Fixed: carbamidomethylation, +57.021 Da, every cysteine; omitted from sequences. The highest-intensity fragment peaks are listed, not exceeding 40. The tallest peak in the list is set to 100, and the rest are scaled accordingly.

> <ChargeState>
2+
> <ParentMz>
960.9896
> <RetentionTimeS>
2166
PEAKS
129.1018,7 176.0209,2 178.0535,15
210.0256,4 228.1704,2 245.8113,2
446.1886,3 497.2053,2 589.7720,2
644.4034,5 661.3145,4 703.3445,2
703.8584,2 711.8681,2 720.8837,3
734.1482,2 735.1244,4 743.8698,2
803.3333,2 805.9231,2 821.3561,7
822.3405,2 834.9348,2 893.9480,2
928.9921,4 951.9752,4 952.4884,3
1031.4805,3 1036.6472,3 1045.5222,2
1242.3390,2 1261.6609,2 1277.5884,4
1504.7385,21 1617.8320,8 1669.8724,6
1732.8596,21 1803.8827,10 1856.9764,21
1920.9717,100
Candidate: TGTGESKCPLM[+15.9949]VKVLDAV
ID confidence: 0.99
Alternative assignments: none found
Mods: oxidation on M11 | Organism: Homo sapiens | Measured neutral mass: 1919.965 Da | Order not shown by the fragments: T1-E5, S6-K7, C8-L10, M11-V12
Ion assignments: precursor (1920.97); b14 (1504.74); b16 (1732.86); b17 (1803.88); b15 (1617.83); y6 (644.40); precursor-H2O²⁺ (951.98); b12 (1277.59); precursor-CH4SO²⁺ (928.99); b7 (661.31); b5 (446.19); precursor-NH3²⁺ (952.49); b10 (1031.48); b8-H2O (803.33); b13²⁺ (703.34); b14-H2O²⁺ (743.87); b17-NH3²⁺ (893.95)

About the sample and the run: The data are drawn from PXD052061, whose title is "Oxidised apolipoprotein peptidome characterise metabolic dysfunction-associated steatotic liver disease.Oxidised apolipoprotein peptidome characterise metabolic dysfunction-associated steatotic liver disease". Taxon: Homo sapiens. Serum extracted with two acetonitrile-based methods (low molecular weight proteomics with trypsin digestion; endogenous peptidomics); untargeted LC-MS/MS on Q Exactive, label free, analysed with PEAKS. Recorded for this sample: material: serum. Protease treatment was omitted before the peptides were measured. Spectrometer: Q Exactive.